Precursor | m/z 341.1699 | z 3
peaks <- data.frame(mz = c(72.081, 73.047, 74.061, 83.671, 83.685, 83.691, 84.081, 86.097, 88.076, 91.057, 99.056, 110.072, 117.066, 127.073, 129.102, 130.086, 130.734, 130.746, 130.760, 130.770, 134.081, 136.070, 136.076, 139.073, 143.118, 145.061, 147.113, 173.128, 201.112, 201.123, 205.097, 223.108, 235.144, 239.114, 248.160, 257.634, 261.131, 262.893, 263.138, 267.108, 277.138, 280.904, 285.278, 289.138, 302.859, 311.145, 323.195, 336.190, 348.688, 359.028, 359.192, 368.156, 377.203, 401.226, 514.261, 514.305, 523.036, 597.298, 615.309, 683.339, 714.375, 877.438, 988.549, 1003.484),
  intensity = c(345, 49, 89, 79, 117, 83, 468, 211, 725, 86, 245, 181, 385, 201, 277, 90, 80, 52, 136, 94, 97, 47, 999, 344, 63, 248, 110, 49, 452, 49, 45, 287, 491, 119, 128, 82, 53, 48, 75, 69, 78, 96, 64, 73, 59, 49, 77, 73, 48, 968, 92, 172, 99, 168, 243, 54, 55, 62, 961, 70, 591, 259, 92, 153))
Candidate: GSYVTHETK [almost certain]
Modifications: none | Calculated monoisotopic mass: 1020.4876 Da | Mass error: +0.2 ppm | Share of listed intensity explained: 54%
Fragment matches:
- 72.081: imm V
- 74.061: y1++
- 84.081: imm K-NH3
- 110.072: imm H
- 117.066: a2
- 129.102: y1-H2O
- 130.086: y1-NH3
- 136.076: imm Y
- 145.061: b2
- 147.113: y1
- 173.128: internal VT-CO
- 201.123: internal VT
- 235.144: internal YV-CO
- 239.114: internal TH
- 248.160: y2
- 257.634: y4++
- 263.138: internal YV
- 267.108: internal HE
- 348.688: y6-H2O++
- 359.192: y3-H2O
- 368.156: internal THE
- 377.203: y3
- 514.261: y4
- 597.298: y5-H2O
- 615.309: y5
- 714.375: y6
- 877.438: y7

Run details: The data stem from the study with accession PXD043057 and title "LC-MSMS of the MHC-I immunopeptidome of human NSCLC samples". The sample was prepared from Homo sapiens. The sample: material: lung tumor tissue; clinical group: non-small cell lung carcinoma; extract: MHC class I immunoprecipitation (W6/32), eluted peptides. A protease was not used on the sample before the peptides were measured. Recorded on orbitrap.